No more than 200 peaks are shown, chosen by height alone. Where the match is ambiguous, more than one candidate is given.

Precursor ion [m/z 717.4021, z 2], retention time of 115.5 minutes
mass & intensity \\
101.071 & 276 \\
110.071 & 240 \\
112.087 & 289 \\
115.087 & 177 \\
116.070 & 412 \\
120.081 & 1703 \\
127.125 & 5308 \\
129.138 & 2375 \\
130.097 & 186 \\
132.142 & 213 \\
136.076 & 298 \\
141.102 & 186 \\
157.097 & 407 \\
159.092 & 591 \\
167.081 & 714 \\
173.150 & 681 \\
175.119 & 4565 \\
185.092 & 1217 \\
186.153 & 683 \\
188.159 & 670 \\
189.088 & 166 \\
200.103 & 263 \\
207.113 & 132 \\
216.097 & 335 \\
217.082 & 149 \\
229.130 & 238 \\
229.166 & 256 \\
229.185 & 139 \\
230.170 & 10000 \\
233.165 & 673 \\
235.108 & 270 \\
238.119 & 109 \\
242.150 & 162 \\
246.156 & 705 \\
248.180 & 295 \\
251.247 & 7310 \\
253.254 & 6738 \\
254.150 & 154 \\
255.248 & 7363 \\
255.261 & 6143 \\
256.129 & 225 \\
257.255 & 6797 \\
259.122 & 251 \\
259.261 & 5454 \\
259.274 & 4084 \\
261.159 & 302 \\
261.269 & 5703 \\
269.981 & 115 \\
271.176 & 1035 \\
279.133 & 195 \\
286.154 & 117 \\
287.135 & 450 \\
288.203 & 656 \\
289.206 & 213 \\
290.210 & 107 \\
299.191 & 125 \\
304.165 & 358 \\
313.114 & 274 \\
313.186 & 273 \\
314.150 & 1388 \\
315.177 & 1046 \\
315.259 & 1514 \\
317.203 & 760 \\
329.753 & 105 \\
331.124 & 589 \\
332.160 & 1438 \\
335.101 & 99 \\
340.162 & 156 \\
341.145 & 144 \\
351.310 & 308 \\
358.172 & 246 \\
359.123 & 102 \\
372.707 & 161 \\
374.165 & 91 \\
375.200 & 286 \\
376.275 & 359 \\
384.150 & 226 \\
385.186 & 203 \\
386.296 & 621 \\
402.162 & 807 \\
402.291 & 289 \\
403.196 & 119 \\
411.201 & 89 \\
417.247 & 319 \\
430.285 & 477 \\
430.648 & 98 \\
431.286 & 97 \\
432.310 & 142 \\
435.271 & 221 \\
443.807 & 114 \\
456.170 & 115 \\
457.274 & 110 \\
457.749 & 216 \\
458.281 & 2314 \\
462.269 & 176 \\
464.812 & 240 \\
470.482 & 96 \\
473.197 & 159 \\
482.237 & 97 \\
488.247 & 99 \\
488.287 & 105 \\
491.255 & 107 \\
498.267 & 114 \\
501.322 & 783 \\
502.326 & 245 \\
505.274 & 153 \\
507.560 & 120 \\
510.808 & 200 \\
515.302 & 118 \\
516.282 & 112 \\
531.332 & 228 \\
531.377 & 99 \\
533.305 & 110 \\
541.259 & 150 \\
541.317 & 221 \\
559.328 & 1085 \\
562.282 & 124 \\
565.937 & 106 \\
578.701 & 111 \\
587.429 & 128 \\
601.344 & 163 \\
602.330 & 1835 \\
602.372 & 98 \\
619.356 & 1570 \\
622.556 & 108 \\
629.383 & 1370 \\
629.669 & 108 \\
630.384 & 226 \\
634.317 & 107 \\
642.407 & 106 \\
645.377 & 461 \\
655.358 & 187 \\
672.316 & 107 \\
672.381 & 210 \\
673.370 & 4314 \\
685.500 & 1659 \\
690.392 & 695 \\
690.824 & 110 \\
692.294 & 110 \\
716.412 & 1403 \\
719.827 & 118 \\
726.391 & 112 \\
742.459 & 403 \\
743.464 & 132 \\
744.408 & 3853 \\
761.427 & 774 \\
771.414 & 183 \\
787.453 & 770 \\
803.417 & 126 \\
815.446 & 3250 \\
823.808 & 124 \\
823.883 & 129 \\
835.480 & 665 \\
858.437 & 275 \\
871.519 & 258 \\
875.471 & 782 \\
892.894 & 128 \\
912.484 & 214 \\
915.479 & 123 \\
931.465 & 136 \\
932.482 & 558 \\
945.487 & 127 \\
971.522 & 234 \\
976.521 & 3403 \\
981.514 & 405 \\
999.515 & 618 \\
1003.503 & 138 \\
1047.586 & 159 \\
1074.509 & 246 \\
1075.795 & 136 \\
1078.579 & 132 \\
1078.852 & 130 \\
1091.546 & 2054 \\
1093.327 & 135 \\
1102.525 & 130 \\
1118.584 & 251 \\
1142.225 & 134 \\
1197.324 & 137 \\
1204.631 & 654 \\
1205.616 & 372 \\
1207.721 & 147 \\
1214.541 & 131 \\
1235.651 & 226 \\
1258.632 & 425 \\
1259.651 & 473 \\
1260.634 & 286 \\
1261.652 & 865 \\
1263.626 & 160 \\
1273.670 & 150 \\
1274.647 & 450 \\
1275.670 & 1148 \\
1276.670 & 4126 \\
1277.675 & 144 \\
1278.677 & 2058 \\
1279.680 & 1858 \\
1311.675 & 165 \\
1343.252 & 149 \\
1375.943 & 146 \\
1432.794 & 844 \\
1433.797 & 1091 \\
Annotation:
112.087	imm. R-NH3
120.081	imm. F
127.125	reporter
129.138	reporter
175.119	y1
230.170	cleaved tag
238.119	internal-APS-H2O
256.129	internal-APS
271.176	y2-NH3
287.135	internal-TNA
288.203	y2
289.206	y2 iso1
313.114	internal-DTN-H2O
314.150	internal-PSF-H2O
315.259	a1
331.124	internal-DTN
332.160	internal-PSF
358.172	internal-TNAA
372.707	y7-NH3++
402.162	internal-DTNA
403.196	internal-APSF
430.285	a2
431.286	a2 iso1
435.271	y3
458.281	b2
505.274	y4-NH3
531.332	a3
541.317	b3-H2O
559.328	b3
601.344	y5-H2O
602.330	y5-NH3
619.356	y5
645.377	a4
655.358	b4-H2O
672.381	y6-H2O
673.370	b4
690.392	y6
716.412	a5
726.391	b5-H2O
744.408	b5
761.427	y7
787.453	a6
815.446	b6
858.437	y8-NH3
875.471	y8
976.521	y9
981.514	b8-H2O
1091.546	y10
1433.797	prec
Peptide matches:
* [TMT6plex]-IDTNAAPSFIR, probability 0.99
Mass error: +1.3 ppm | Intensity explained: 40% | Bond coverage: 9 of 10 | Protein match: Hemicentin (MGAL_10B047027, A0A8B6FU41) | Protein positions: 2443-2453 | Specificity: one end was not made by the enzyme | Order taken from the database: P7-S8

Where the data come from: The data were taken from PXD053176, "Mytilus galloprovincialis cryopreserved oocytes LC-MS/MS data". Taxonomy: Mytilus galloprovincialis. Sample conditions: material: oocytes; multiplexed conditions: seawater control, DMSO 1.5 M, ethylene glycol 1.5 M, each cryoprotectant with flash freezing or monitored slow freezing; fraction: 5. Enzymatic digestion was performed using trypsin. What were the spectra measured on? LTQ Orbitrap Elite.